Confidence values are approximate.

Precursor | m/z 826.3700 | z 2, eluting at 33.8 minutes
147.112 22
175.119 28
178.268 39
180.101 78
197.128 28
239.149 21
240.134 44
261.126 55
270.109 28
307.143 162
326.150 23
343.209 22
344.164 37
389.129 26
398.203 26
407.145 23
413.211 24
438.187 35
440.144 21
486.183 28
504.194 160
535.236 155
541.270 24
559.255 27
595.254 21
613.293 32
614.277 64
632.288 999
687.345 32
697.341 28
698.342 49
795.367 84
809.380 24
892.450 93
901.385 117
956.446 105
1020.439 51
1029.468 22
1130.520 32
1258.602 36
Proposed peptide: LM(+15.99)M(+15.99)SQKPGDPPMC(+57.02)K [very high, 99%]
Modified residues: oxidation on M2, oxidation on M3 and carbamidomethylation on C13
Formula: C67H114N18O22S4
Theoretical neutral mass: 1650.7238 Da
Precursor mass error: +1.0 ppm
Bonds covered: 8 of 13
Fragment ions: 147.112 is y1, 307.143 is y2, 438.187 is y3, 535.236 is y4, 632.288 is y5, 901.385 is y8, 1029.468 is y9, 261.126 is b2, 1020.439 is b9, 559.255 is b10^2, 614.277 is y11-NH3^2, 197.128 is b2-CH4SO, 344.164 is b3-CH4SO, 687.345 is b6-CH4SO, 956.446 is b9-CH4SO, 270.109 is internal-PGD, 326.150 is internal-PPM, 389.129 is internal-PMC(+57.02), 398.203 is internal-KPGD, 486.183 is internal-PPMC(+57.02), 595.254 is internal-PGDPPM

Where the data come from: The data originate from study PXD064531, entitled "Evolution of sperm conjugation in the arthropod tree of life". Sample details: organism: Cuerna striata; material: spermatostyles (pooled from several males); extract: SDS-PAGE gel slice, in-gel tryptic digest; fraction: gel slice 2. The digestion used trypsin. Instrument for these spectra: Orbitrap Fusion Lumos.